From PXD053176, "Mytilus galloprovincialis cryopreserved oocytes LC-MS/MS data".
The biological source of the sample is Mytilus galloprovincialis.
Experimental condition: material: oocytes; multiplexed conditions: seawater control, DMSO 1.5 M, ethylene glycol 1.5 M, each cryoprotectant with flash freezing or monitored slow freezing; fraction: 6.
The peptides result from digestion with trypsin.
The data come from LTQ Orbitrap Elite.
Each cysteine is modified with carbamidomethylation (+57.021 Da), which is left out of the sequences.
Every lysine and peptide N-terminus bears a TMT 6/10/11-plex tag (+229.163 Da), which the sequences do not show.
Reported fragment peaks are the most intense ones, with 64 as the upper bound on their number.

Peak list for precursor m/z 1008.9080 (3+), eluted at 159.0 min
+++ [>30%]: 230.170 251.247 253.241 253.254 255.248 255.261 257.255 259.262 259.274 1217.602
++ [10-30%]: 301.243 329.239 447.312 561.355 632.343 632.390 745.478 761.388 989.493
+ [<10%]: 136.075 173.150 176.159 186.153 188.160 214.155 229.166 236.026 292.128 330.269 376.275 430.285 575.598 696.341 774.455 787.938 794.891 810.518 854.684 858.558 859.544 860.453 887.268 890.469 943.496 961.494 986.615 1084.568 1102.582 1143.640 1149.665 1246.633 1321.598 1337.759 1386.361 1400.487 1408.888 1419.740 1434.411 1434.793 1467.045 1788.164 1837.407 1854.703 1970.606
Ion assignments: 376.275 y1 +K, 447.312 y2 +A, 561.355 y3 +N, 632.390 y4 +A, 745.478 y5 +L, 858.558 y6 +I, 986.615 y7 +Q, 1337.759 y10 +STY, 329.239 b1 +V, 430.285 b2 +T, 632.343 b4 +SD, 761.388 b5 +E, 860.453 b6 +V, 989.493 b7 +E, 1102.582 b8 +L, 1217.602 b9 +D, 787.938 b10^2 +K, 1084.568 b8-H2O, 301.243 a1, 136.075 imm. Y, 230.170 whole tag
Peptide call: VTSDEVELDKLSTYQILANAK
ID confidence: 0.99
Lower-ranked matches: none
PTMs: only the fixed ones
Chemical formula: C126[13C]12H229N28[15N]3O43
Theoretical neutral mass: 3023.6999 Da
Mass error: +0.7 ppm
Explained intensity: 36%
Backbone bonds with an ion: 17 of 20
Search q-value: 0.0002
Source protein: MICOS complex subunit MIC60 (MGAL_10B032260, A0A8B6F587)
Protein positions: 636-656
Species: Mytilus galloprovincialis
Residues the ladder does not order: S3-D4, S12-Y14